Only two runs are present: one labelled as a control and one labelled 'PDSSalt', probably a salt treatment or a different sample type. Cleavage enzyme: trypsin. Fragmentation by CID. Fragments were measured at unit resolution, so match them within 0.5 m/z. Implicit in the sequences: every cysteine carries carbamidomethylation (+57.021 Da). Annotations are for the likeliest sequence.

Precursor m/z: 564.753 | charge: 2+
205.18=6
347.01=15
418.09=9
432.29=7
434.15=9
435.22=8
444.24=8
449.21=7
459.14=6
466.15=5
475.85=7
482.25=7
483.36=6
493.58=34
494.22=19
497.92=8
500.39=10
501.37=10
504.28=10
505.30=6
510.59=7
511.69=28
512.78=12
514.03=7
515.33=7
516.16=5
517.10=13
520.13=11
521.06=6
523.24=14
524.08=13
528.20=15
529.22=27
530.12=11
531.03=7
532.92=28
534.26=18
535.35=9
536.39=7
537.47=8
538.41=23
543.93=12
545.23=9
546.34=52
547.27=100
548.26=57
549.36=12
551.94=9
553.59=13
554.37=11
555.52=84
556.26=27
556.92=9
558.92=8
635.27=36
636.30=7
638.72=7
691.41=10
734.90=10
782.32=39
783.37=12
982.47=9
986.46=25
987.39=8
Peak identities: 347.01 (b4), 466.15 (a5), 493.58 (y9++), 494.22 (b5), 529.22 (y10++), 548.26 (y5), 549.36 (y5 isotope), 555.52 (p-H2O++), 635.27 (y6), 636.30 (y6 isotope), 782.32 (y7), 783.37 (y7 isotope), 982.47 (b10), 986.46 (y9), 987.39 (y9 isotope)
ID: AAGM(+15.99)FSGTQDK
Estimated probability: 99%
Runners-up: -
Modified residues: oxidation on M4 | Formula: C46H73N13O18S | Bonds covered: 6 of 10 | Order not fixed by the main ion series: G3-M4, G7-D10